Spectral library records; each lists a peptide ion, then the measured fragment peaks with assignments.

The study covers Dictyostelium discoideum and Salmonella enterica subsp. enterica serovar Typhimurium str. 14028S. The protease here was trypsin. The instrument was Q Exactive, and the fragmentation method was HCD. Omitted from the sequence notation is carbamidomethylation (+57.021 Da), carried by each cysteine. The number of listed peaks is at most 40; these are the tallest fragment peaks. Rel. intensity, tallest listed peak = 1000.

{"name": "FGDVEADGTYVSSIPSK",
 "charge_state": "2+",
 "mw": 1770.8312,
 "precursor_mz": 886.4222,
 "moz": [120.080, 129.102, 147.112, 185.091, 187.106, 201.123, 205.097, 215.101, 229.117, 234.144, 244.128, 248.139, 300.153, 313.185, 320.123, 331.196, 391.196, 401.165, 404.144, 419.190, 431.153, 444.278, 531.309, 536.231, 548.232, 618.345, 619.264, 717.404, 718.299, 874.352, 876.407, 880.463, 1038.542, 1039.528, 1153.567, 1154.551, 1224.602, 1225.590, 1353.659, 1354.623],
 "height": [305, 34, 136, 30, 143, 34, 41, 80, 114, 144, 37, 34, 38, 74, 821, 1000, 339, 71, 34, 102, 72, 96, 71, 38, 37, 222, 39, 73, 30, 39, 31, 108, 196, 33, 214, 100, 248, 107, 251, 91],
 "assignment": ["Imm-F", "y1-H2O", "y1", "PS internal", "VS internal", "SI internal", "b2", "DV internal", "VE internal", "y2", "", "", "VEA internal", "y3-H2O", "b3", "y3", "a4", "GDVE internal", "", "b4", "", "y4", "y5", "", "b5", "y6", "b6", "y7", "", "b9-H2O", "", "", "y10", "", "y11", "", "y12", "", "", ""]}
Conf.: 99%

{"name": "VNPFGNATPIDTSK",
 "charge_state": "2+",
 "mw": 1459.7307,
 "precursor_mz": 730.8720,
 "moz": [120.080, 129.102, 130.086, 147.112, 169.097, 186.123, 197.091, 214.118, 217.133, 234.144, 245.127, 302.149, 308.061, 311.170, 316.164, 326.171, 335.191, 359.169, 399.163, 416.191, 427.216, 450.218, 470.200, 487.226, 570.265, 571.250, 588.274, 615.309, 624.314, 642.342, 660.353, 761.400, 832.436, 913.433, 946.481, 985.496, 986.469, 1003.501, 1150.567, 1247.620],
 "height": [122, 105, 51, 118, 118, 75, 156, 471, 759, 100, 331, 123, 54, 57, 62, 88, 212, 63, 51, 144, 68, 182, 89, 87, 76, 91, 88, 154, 1000, 89, 985, 379, 239, 53, 183, 55, 58, 879, 264, 299],
 "assignment": ["Imm-F", "y1-H2O", "y1-NH3", "y1", "", "a2", "b2-NH3", "b2", "PF-CO internal", "y2", "PF internal", "PFG internal", "", "b3", "", "PID internal", "y3", "NPF internal", "", "NPFG internal", "TPID internal", "y4", "", "PFGNA internal", "", "", "PFGNAT internal", "y12-H2O++", "y12++", "y6-H2O", "y6", "y7", "y8", "", "y9", "y10-H2O", "y10-NH3", "y10", "y11", "y12"]}
Conf.: 99%

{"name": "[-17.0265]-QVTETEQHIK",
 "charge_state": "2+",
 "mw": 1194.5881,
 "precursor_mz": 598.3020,
 "moz": [102.055, 110.071, 120.081, 129.102, 130.086, 136.075, 147.112, 183.112, 203.103, 211.108, 213.087, 231.098, 251.150, 260.197, 265.118, 293.111, 294.144, 312.155, 378.205, 397.254, 423.189, 433.720, 466.235, 484.245, 493.250, 496.213, 508.285, 525.312, 532.279, 609.295, 654.357, 661.322, 738.357, 755.403, 774.403, 866.429, 884.447, 885.437, 903.454, 936.393],
 "height": [189, 141, 128, 326, 255, 539, 592, 375, 274, 167, 349, 502, 178, 243, 279, 314, 185, 556, 124, 249, 180, 274, 130, 172, 318, 129, 119, 169, 149, 130, 447, 235, 122, 1000, 203, 152, 245, 165, 259, 114],
 "assignment": ["Imm-E", "Imm-H", "", "y1-H2O", "y1-NH3", "", "y1", "a2", "TE-CO internal", "b2", "TE-H2O internal", "TE internal", "HI internal", "y2", "", "", "b3-H2O", "b3", "y6++", "y3", "b4-H2O", "y7-H2O++", "", "y8-H2O++", "y8++", "TEQH internal", "y4-NH3", "y4", "", "", "y5", "", "", "y6", "", "y7-H2O", "y7", "", "", "b8"]}
Conf.: 99%

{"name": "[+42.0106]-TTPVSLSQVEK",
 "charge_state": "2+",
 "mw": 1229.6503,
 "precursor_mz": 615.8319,
 "moz": [102.055, 120.081, 129.102, 130.086, 136.075, 143.117, 147.112, 157.133, 169.133, 171.112, 173.128, 175.119, 178.053, 185.128, 197.128, 199.108, 200.139, 201.123, 210.025, 227.102, 229.154, 258.144, 263.138, 276.155, 278.150, 284.160, 306.143, 324.154, 375.223, 485.271, 493.778, 576.815, 590.313, 597.820, 703.399, 769.302, 790.428, 889.496, 986.551, 1045.511],
 "height": [63, 286, 678, 114, 151, 66, 263, 303, 662, 71, 83, 82, 64, 101, 356, 87, 62, 99, 211, 249, 64, 87, 269, 88, 78, 112, 82, 65, 82, 64, 545, 93, 258, 323, 145, 70, 1000, 328, 372, 73],
 "assignment": ["Imm-E", "", "y1-H2O", "y1-NH3", "", "", "y1", "", "PV-CO internal", "TP-CO internal", "SL-CO internal", "", "", "", "PV internal", "TP internal", "", "SL internal", "", "b2-H2O", "", "y2-H2O", "", "y2", "", "PVS internal", "", "b3-H2O", "y3", "y4-H2O", "y9++", "", "y5", "", "y6", "", "y7", "y8", "y9", ""]}
Conf.: 99%

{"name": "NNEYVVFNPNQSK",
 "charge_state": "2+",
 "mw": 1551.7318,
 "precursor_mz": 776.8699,
 "moz": [113.071, 120.081, 129.102, 130.086, 136.075, 147.112, 173.129, 175.118, 178.053, 184.071, 195.040, 212.066, 226.153, 229.092, 260.196, 290.152, 318.148, 341.108, 358.135, 362.205, 388.155, 407.156, 498.187, 499.194, 504.170, 521.200, 556.273, 573.297, 579.277, 620.262, 687.339, 758.381, 765.384, 834.406, 933.472, 1032.538, 1083.579, 1147.582, 1195.593, 1234.619],
 "height": [314, 110, 346, 179, 258, 382, 107, 86, 92, 94, 95, 307, 87, 999, 330, 572, 231, 287, 1000, 87, 203, 101, 90, 105, 232, 241, 104, 928, 192, 89, 371, 91, 325, 769, 744, 511, 175, 304, 259, 166],
 "assignment": ["", "Imm-F", "y1-H2O", "y1-NH3", "Imm-Y", "y1", "", "", "", "", "", "b2-NH3", "", "b2", "", "", "", "b3-NH3", "b3", "y3", "", "NEY internal", "", "", "b4-NH3", "b4", "y5-NH3", "y5", "", "b5", "y6", "", "", "y7", "y8", "y9", "", "", "y10", ""]}
Conf.: 99%

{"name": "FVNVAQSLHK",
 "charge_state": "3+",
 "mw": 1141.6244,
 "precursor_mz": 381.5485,
 "moz": [101.071, 103.054, 110.071, 120.081, 127.086, 129.102, 130.086, 136.076, 141.102, 147.112, 156.076, 169.097, 176.020, 186.123, 197.091, 199.180, 214.118, 219.149, 247.143, 266.160, 284.171, 338.179, 349.980, 361.186, 395.202, 460.255, 484.285, 508.286, 534.297, 537.277, 594.335, 595.321, 607.354, 612.345, 647.380, 650.347, 665.373, 683.381, 782.450, 792.429],
 "height": [42, 35, 101, 1000, 43, 120, 50, 33, 45, 87, 34, 71, 38, 423, 37, 68, 230, 368, 79, 73, 152, 35, 39, 131, 41, 40, 102, 48, 57, 35, 34, 71, 50, 72, 44, 32, 32, 288, 47, 35],
 "assignment": ["Imm-Q", "", "Imm-H", "Imm-F", "", "y1-H2O", "y1-NH3", "", "", "y1", "", "", "", "VN-CO internal", "", "", "VN internal", "a2", "b2", "y2-H2O", "y2", "SLH internal", "", "b3", "", "b4", "y4", "", "", "", "y5-H2O", "y5-NH3", "", "y5", "", "", "y6-H2O", "y6", "y7", ""]}
Conf.: 99%